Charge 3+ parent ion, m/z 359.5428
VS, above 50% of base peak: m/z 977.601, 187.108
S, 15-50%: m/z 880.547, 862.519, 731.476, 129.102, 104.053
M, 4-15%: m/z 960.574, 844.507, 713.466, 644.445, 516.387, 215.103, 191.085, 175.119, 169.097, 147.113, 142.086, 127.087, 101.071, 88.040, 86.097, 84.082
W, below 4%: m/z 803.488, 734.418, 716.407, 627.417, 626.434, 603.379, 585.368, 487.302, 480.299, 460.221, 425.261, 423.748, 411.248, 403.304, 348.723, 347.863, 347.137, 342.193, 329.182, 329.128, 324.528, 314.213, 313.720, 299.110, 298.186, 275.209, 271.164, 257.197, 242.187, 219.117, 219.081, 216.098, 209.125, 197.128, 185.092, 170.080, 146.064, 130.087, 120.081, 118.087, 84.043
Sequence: DVMSQLKKK
Probability: 99%
Elemental formula: C46H85N13O14S
Calculated mass: 1075.6060 Da
Error: +0.6 ppm
Matched intensity: 60%
From protein: Probable ATP-dependent RNA helicase DDX27 (DDX27, Q96GQ7)
Position in protein: 72-80
Taxon: Homo sapiens
Order taken from the database: D1-V2
Fragment assignments: 147.113 is y1+ | 275.209 is y2+ | 403.304 is y3+ | 516.387 is y4+ | 644.445 is y5+ | 731.476 is y6+ | 862.519 is y7+ | 215.103 is b2+ | 129.102 is y1-H2O+ | 130.087 is y1-NH3+ | 257.197 is y2-H2O+ | 627.417 is y5-NH3+ | 314.213 is y5-NH3++ | 713.466 is y6-H2O+ | 844.507 is y7-H2O+ | 88.040 is a1+ | 187.108 is a2+ | 191.085 is int. MS-CO | 216.098 is int. SQ | 219.081 is int. MS | 242.187 is int. LK | 329.128 is int. MSQ-H2O | 329.182 is int. SQL | 347.137 is int. MSQ | 460.221 is int. MSQL | 84.043 is Q-NH3 immonium | 84.082 is K-NH3 immonium | 86.097 is L/I immonium | 101.071 is Q immonium | 104.053 is M immonium

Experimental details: Species: Homo sapiens. Undigested sample; no protease applied. The measurements were made on orbitrap.